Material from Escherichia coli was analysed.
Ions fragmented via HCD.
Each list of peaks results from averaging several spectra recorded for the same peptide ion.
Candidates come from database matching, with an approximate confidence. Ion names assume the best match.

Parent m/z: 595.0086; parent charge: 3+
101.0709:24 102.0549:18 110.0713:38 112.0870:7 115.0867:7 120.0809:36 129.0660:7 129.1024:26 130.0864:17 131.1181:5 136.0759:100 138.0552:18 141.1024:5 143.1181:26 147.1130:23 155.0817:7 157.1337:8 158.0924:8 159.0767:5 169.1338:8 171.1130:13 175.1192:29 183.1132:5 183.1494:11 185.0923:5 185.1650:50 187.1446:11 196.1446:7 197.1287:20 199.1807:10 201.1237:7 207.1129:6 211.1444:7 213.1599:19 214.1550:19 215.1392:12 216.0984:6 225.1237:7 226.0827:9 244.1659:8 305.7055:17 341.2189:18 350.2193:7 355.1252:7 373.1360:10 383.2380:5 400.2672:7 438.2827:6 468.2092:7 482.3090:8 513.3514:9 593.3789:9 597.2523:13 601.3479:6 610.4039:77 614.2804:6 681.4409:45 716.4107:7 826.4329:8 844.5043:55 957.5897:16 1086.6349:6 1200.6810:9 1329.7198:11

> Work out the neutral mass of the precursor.
Neutral mass: 1782.004 Da; formula: (m/z − 1.00728) × 3.

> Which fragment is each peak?
y1 at 147.1130, y2 at 244.1659, y3 at 400.2672, y4 at 513.3514, y5 at 610.4039, y5++ at 305.7055, y6 at 681.4409, y7 at 844.5043, y8 at 957.5897, y9 at 1086.6349, y10 at 1200.6810, y11 at 1329.7198, b2 at 213.1599, b3 at 341.2189, b7 at 826.4329, y1-H2O at 129.1024, y1-NH3 at 130.0864, y3-NH3 at 383.2380, y5-NH3 at 593.3789, a2 at 185.1650, internal-PI-CO at 183.1494, internal-PI at 211.1444, internal-ENE-H2O at 355.1252, internal-ENE at 373.1360, internal-APIR at 438.2827, Imm-Q at 101.0709, Imm-E at 102.0549, Imm-R-NH3 at 112.0870, Imm-Y at 136.0759

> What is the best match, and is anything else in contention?
#1 VLQIENELYAPIRPK: high, 99%